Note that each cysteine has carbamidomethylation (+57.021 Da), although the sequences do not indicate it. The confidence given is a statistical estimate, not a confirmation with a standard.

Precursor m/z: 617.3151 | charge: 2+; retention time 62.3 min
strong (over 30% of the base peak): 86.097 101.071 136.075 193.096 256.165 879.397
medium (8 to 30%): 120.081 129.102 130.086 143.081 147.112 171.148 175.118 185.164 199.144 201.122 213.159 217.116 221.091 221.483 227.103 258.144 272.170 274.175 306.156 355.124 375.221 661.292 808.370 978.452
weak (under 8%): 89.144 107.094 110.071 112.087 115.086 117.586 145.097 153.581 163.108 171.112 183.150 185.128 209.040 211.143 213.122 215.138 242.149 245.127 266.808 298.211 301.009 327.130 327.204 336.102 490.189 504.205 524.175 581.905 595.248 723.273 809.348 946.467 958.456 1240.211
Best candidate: AALVAFPEEMR [high, 99%]
Mods: none | Elemental formula: C55H88N14O16S | Precursor mass error: -5.4 ppm | Share of listed intensity explained: 31% | Source protein: Thiopurine S-methyltransferase (tpm, A0A0K2GB89) | Protein positions: 124-134 | Organism: Nitrospira moscoviensis | Residues the ladder does not order: P7-E9
Matched peaks: 86.097 immonium L/I, 112.087 immonium R-17, 115.086 a2, 120.081 immonium F, 143.081 b2, 175.118 y1, 256.165 b3, 306.156 y2, 661.292 y5, 808.370 y6, 879.397 y7, 978.452 y8

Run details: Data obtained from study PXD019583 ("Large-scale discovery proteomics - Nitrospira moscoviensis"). The material is from Nitrospira moscoviensis. Protein digestion was performed with trypsin. The experiment used Q Exactive as its mass spectrometer.